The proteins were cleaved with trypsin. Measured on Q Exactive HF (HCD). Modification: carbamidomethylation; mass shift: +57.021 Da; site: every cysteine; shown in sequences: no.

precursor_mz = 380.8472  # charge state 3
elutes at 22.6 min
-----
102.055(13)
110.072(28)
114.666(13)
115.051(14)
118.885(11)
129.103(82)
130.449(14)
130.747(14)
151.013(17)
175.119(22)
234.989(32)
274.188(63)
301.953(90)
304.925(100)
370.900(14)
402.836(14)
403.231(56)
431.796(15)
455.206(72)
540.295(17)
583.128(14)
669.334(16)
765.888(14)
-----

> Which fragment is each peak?
mz,ion
175.12,y1 +R
274.19,y2 +V
403.23,y3 +E
540.30,y4 +H
669.33,y5 +E
115.05,b2 +GG
455.21,y7-H2O 2+
102.06,immonium E
110.07,immonium H

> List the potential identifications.
1) GGVEEEHEVR, probability 0.99